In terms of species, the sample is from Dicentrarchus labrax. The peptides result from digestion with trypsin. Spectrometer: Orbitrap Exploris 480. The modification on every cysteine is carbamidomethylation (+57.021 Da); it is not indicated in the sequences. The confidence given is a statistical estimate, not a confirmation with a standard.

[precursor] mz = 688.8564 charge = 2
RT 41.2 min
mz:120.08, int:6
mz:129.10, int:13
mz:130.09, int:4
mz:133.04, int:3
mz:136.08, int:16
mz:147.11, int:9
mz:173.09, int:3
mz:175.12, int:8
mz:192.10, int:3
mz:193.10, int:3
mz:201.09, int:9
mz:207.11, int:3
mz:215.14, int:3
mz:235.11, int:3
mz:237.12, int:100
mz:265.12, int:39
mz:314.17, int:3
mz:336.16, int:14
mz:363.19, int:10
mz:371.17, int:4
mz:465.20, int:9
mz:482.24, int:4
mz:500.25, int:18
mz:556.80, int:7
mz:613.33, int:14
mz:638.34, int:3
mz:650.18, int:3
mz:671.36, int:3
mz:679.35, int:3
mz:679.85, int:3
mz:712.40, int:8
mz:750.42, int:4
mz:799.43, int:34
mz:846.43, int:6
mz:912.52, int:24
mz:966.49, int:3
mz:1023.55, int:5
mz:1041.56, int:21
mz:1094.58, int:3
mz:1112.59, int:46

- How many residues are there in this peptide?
  Number of residues: 12.

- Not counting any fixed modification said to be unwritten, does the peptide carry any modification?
  The answer is no.

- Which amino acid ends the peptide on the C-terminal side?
  Lysine (K)

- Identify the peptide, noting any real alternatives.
  TYAELSVLHSEK 0.99

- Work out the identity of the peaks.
  129.10 y1-H2O | 130.09 y1-NH3 | 136.08 immonium Y | 147.11 y1 | 173.09 internal-AE-CO | 201.09 internal-AE | 207.11 internal-YA-CO | 235.11 internal-YA | 237.12 a2 | 265.12 b2 | 336.16 b3 | 363.19 y3 | 465.20 b4 | 482.24 y4-H2O | 500.25 y4 | 556.80 y10++ | 613.33 y5 | 638.34 y11++ | 679.85 precursor-H2O++ | 712.40 y6 | 799.43 y7 | 912.52 y8 | 1023.55 y9-H2O | 1041.56 y9 | 1094.58 y10-H2O | 1112.59 y10

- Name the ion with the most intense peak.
  The peak at m/z 237.12 comes from a2, that is, the first 2 residues (TY), charge 1+, minus CO.

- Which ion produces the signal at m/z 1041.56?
  Ion: y9. m/z: 1041.56. Corresponds to the last 9 residues (ELSVLHSEK), charge 1+.

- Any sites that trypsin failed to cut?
  No site was missed.